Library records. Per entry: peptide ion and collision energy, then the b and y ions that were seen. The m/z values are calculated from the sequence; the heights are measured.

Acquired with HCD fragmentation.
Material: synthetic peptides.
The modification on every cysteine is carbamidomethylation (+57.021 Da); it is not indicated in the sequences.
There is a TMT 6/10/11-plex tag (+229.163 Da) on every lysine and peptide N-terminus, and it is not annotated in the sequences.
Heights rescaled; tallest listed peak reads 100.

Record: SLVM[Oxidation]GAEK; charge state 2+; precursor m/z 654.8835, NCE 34
- 430.29|100.00 b2
- 529.35|98.00 b3
- 633.38|77.00 y4
- 376.28|73.00 y1
- 317.20|72.02 b1
- 505.32|28.00 y2
- 780.41|26.00 y5
- 576.36|14.00 y3
- 676.39|14.00 b4
- 879.48|11.00 y6
- 933.49|10.00 b7
- 992.56|7.00 y7
- 804.45|6.00 b6
- 733.41|4.00 b5

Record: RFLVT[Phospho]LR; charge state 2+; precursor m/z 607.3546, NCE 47
- 175.12|100.00 y1
- 288.20|27.00 y2
- 386.27|18.99 b1
- 646.42|8.00 b3
- 533.34|6.00 b2
- 745.49|5.00 b4
- 373.25|3.00 b4^2+

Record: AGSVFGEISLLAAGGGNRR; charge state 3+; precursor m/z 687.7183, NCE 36
- 877.46|100.00 b7
- 544.33|36.96 b4
- 691.40|32.62 b5
- 748.42|32.62 b6
- 1077.58|32.62 b9
- 758.40|28.27 y8
- 175.12|26.10 y1
- 592.85|23.91 y12^2+
- 880.97|21.74 y18^2+
- 944.02|19.57 b18^2+
- 759.41|17.40 y15^2+
- 871.49|17.40 y9
- 616.33|15.22 y6
- 990.55|15.22 b8
- 436.25|13.05 y9^2+
- 1190.66|13.05 b10
- 120.08|10.87 Imm-F
- 379.70|10.87 y8^2+
- 445.26|10.87 y3
- 536.30|10.87 y11^2+
- 301.21|8.70 b1
- 344.19|8.70 y7^2+
- 1071.60|8.70 y11
- 308.67|6.52 y6^2+
- 492.79|6.52 y10^2+
- 685.88|6.52 y14^2+
- 808.95|6.52 y16^2+
- 280.16|4.35 y5^2+
- 358.23|4.35 b2
- 852.46|4.35 y17^2+
- 984.57|4.35 y10
- 1303.75|4.35 b11
- 331.22|2.17 y2
- 559.31|2.17 y5
- 657.37|2.17 y13^2+
- 1184.69|2.17 y12

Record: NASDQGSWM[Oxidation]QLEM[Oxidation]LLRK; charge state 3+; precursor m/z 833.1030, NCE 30
- 617.31|100.00 b4
- 376.28|50.00 y1
- 941.00|50.00 y13^2+
- 344.21|25.00 b1
- 415.25|25.00 b2
- 889.42|25.00 b7

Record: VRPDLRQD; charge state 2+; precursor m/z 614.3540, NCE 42
- 531.29|100.00 y4
- 697.42|74.02 b4
- 349.21|22.00 b4^2+
- 483.81|18.01 b6^2+
- 262.10|10.00 y2
- 329.24|10.00 b1
- 743.37|9.00 y6
- 485.34|8.00 b2
- 547.84|7.00 b7^2+
- 810.50|6.00 b5
- 418.20|5.00 y3
- 405.76|4.00 b5^2+

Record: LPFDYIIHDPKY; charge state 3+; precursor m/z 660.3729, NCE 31
- 636.39|100.00 y3
- 865.47|36.01 b5
- 702.40|35.01 b4
- 978.55|28.00 b6
- 751.42|27.00 y4
- 888.48|18.99 y5
- 1091.63|17.00 b7
- 444.74|16.00 y5^2+
- 672.36|15.00 b9^2+
- 343.25|12.00 b1
- 1001.56|6.00 y6
- 501.28|4.00 y6^2+
- 614.85|4.00 b8^2+
- 639.36|4.00 y8^2+
- 818.93|3.00 y11^2+
- 539.34|2.00 y2
- 587.38|1.00 b3

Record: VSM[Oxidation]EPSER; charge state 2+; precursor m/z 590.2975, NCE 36
- 488.25|100.00 y4
- 175.12|66.02 y1
- 329.24|37.01 b1
- 692.35|35.01 b4
- 416.27|11.00 b2
- 851.36|11.00 y7
- 617.29|8.00 y5
- 1005.48|7.00 b7
- 563.31|6.00 b3
- 304.16|5.00 y2
- 876.43|4.00 b6
- 391.19|1.00 y3

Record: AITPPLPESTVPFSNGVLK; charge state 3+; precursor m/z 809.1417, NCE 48
- 515.34|100.00 b3
- 414.29|43.99 b2
- 822.53|37.99 b6
- 301.21|32.01 b1
- 376.28|30.00 y1
- 489.36|29.00 y2
- 645.45|9.00 y4
- 1090.65|8.00 y8
- 846.52|7.00 y6
- 588.43|4.00 y3
- 612.39|4.00 b4
- 759.49|4.00 y5
- 709.44|2.00 b5
- 993.59|2.00 y7

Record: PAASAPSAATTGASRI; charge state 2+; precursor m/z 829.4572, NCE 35
- 627.37|100.00 b5
- 556.33|84.23 b4
- 398.26|82.47 b2
- 469.30|82.47 b3
- 1031.55|77.20 y11
- 763.91|38.60 b15^2+
- 1189.62|38.60 y13
- 1102.59|24.56 y12
- 1260.65|22.80 y14
- 953.53|19.30 b9
- 882.49|17.54 b8
- 811.45|14.04 b7
- 1331.69|12.28 y15
- 503.29|10.53 y5
- 1054.57|10.53 b10
- 604.34|8.77 y6
- 705.39|8.77 y7
- 776.43|8.77 y8
- 847.46|7.02 y9
- 288.20|5.26 y2
- 327.22|5.26 b1
- 375.24|5.26 y3
- 934.50|5.26 y10
- 446.27|3.51 y4
- 1155.62|3.51 b11
- 1212.64|3.51 b12
- 1370.71|3.51 b14
- 724.42|1.75 b6
- 1283.68|1.75 b13